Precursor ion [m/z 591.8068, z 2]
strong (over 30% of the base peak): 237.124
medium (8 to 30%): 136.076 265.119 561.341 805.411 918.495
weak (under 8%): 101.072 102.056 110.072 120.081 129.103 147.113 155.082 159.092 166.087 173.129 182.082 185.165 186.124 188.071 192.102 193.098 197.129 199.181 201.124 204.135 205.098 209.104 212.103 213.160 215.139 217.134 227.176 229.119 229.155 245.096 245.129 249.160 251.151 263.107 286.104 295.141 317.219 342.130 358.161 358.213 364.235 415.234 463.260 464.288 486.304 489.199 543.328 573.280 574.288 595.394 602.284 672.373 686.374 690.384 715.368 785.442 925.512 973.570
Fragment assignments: 102.056 is E immonium; 120.081 is F immonium; 129.103 is y1-H2O; 136.076 is Y immonium; 147.113 is y1; 186.124 is y2-H2O; 201.124 is internal ID-CO; 204.135 is y2; 217.134 is internal PF-CO; 229.119 is internal ID; 237.124 is a2; 245.129 is internal PF; 265.119 is b2; 317.219 is y3; 342.130 is internal DEP; 358.161 is internal IDE; 358.213 is internal PFL; 415.234 is internal PFLG; 464.288 is y4; 489.199 is internal DEPF; 561.341 is y5; 672.373 is y6-H2O; 690.384 is y6; 805.411 is y7; 918.495 is y8
Interpretation: TYIDEPFLGK
Reliability: very high, 99%
Modified residues: none
Chemical formula: C56H83N11O17
Intensity explained: 74%
Measured neutral mass: 1181.599 Da
Residues whose order the peaks leave open: T1-Y2

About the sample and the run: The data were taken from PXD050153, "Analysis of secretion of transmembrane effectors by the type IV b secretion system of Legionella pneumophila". The sample is from Legionella pneumophila. Proteins were subjected to digestion with trypsin. For these measurements the instrument was Q Exactive and fragmentation was done by HCD.